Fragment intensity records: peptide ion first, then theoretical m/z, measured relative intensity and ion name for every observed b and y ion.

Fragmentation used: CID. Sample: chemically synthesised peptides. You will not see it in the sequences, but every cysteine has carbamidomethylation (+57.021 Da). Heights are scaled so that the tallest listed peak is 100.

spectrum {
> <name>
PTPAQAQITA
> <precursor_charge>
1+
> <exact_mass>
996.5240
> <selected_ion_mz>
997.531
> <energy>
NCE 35
Product m/z, RA (%), ion
296.160, 1, b3
367.198, 4, b4
495.256, 14, b5
566.293, 14, b6
631.341, 3, y6
694.352, 32, b7
702.378, 3, y7
799.431, 80, y8
807.436, 100, b8
900.479, 2, y9
908.484, 43, b9
}

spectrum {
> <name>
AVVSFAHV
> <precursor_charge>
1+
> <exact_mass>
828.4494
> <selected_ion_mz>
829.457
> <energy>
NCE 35
Product m/z, RA (%), ion
255.145, 16, y2
326.182, 12, y3
473.251, 7, y4
504.282, 3, b5
560.283, 26, y5
575.319, 15, b6
659.351, 16, y6
712.378, 100, b7
}

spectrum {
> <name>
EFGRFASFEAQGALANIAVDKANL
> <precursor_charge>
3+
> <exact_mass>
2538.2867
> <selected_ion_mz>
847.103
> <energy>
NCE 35
Product m/z, RA (%), ion
246.145, 2, y2
445.277, 3, y4
471.727, 2, b8 2+
560.304, 7, y5
571.332, 2, y11 2+
635.796, 4, b11 2+
659.372, 8, y6
664.307, 3, b12 2+
699.391, 2, y14 2+
699.826, 9, b13 2+
708.346, 2, b6
730.409, 18, y7
734.910, 2, y15 2+
756.367, 19, b14 2+
791.886, 23, b15 2+
795.378, 5, b7
799.431, 12, y16 2+
872.965, 2, y17 2+
905.450, 17, b17 2+
940.968, 26, b18 2+
942.447, 14, b8
952.000, 3, y19 2+
957.536, 7, y9
990.502, 32, b19 2+
1028.573, 4, y10
1048.016, 28, b20 2+
1071.489, 2, b9
1112.063, 31, b21 2+
1132.095, 4, y22 2+
1141.658, 6, y11
1142.526, 3, b10
1147.582, 100, b22 2+
1204.603, 30, b23 2+
1205.629, 67, y23 2+
1270.585, 2, b11
1511.728, 1, b14
}

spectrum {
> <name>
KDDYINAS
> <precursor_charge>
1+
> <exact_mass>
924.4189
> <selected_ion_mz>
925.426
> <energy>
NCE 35
Product m/z, RA (%), ion
359.156, 5, b3
522.219, 7, b4
567.277, 4, y5
635.304, 63, b5
682.304, 3, y6
749.346, 19, b6
797.331, 3, y7
820.384, 100, b7
}

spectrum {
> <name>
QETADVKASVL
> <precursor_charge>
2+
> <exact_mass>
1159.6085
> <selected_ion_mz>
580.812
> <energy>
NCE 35
Product m/z, RA (%), ion
231.170, 13, y2
258.108, 18, b2
308.705, 3, y6 2+
318.202, 5, y3
359.156, 9, b3
386.695, 30, b7 2+
389.239, 8, y4
401.737, 2, y8 2+
422.214, 4, b8 2+
430.193, 9, b4
452.261, 7, y9 2+
465.730, 12, b9 2+
515.264, 100, b10 2+
517.334, 65, y5
545.220, 15, b5
616.403, 35, y6
644.289, 19, b6
731.430, 33, y7
772.384, 15, b7
802.467, 14, y8
843.421, 6, b8
903.515, 27, y9
930.453, 38, b9
1029.521, 9, b10
}

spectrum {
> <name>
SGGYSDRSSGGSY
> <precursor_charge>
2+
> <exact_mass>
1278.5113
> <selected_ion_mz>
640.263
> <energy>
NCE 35
Product m/z, RA (%), ion
182.081, 4, y1
202.082, 5, b3
269.113, 17, y2
326.135, 5, y3
365.146, 27, b4
383.156, 7, y4
405.672, 2, b8 2+
449.188, 3, b9 2+
452.178, 11, b5
458.194, 2, y9 2+
470.188, 9, y5
477.699, 4, b10 2+
506.210, 8, b11 2+
539.725, 11, y10 2+
549.726, 62, b12 2+
557.220, 13, y6
567.205, 8, b6
568.236, 38, y11 2+
596.747, 9, y12 2+
713.321, 20, y7
723.306, 27, b7
810.338, 33, b8
828.348, 33, y8
897.370, 68, b9
915.380, 100, y9
954.391, 32, b10
1011.413, 46, b11
1078.444, 5, y10
1098.445, 28, b12
1135.465, 3, y11
}

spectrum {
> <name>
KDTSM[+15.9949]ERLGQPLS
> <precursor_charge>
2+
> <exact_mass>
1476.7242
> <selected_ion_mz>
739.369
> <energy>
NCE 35
Product m/z, RA (%), ion
244.129, 3, b2
316.187, 20, y3
444.245, 2, y4
579.244, 5, b5
581.780, 18, b10 2+
614.351, 3, y6
630.306, 8, b11 2+
675.322, 11, y12 2+
686.848, 100, b12 2+
708.287, 85, b6
770.452, 8, y7
864.388, 5, b7
899.495, 8, y8
977.472, 6, b8
1034.494, 11, b9
1046.530, 3, y9
1133.562, 5, y10
1162.552, 44, b10
1234.610, 12, y11
1349.637, 11, y12
}

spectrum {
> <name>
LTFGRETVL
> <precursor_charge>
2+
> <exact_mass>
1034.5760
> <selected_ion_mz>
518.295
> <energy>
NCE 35
Product m/z, RA (%), ion
215.139, 24, b2
231.170, 10, y2
332.218, 2, y3
352.690, 1, b6 2+
403.214, 5, b7 2+
411.229, 54, y7 2+
452.748, 100, b8 2+
461.261, 2, y4
461.753, 12, y8 2+
575.330, 5, b5
617.362, 2, y5
674.383, 21, y6
704.373, 7, b6
805.420, 26, b7
821.452, 78, y7
904.489, 52, b8
922.499, 4, y8
}

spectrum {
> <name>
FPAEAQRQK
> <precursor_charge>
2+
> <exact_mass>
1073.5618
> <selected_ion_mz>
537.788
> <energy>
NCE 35
Product m/z, RA (%), ion
245.128, 8, b2
275.171, 1, y2
316.166, 7, b3
380.209, 2, y6 2+
400.706, 2, b7 2+
415.728, 13, y7 2+
431.272, 7, y3
445.208, 10, b4
464.735, 100, b8 2+
516.245, 7, b5
559.331, 8, y4
630.368, 21, y5
644.304, 2, b6
759.411, 14, y6
800.405, 5, b7
830.448, 23, y7
927.501, 4, y8
928.464, 7, b8
}

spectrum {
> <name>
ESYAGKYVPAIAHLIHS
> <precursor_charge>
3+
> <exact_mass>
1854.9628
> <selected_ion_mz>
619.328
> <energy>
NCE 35
Product m/z, RA (%), ion
217.082, 1, b2
235.142, 3, y4 2+
243.109, 15, y2
303.672, 16, y5 2+
339.190, 13, y6 2+
356.193, 13, y3
380.145, 4, b3
395.732, 19, y7 2+
431.251, 4, y8 2+
449.719, 4, b8 2+
451.182, 10, b4
469.277, 21, y4
479.777, 90, y9 2+
498.245, 7, b9 2+
508.204, 3, b5
529.311, 9, y10 2+
533.764, 9, b10 2+
590.306, 55, b11 2+
606.336, 39, y5
610.843, 4, y11 2+
636.299, 6, b6
674.890, 7, y12 2+
677.373, 61, y6
694.354, 40, b13 2+
703.401, 22, y13 2+
738.920, 36, y14 2+
750.896, 27, b14 2+
790.457, 25, y7
799.362, 28, b7
807.438, 100, b15 2+
820.451, 16, y15 2+
861.494, 18, y8
863.967, 4, y16 2+
875.967, 15, b16 2+
898.430, 46, b8
958.547, 55, y9
1057.615, 1, y10
1066.520, 22, b10
1179.604, 6, b11
1250.642, 7, b12
}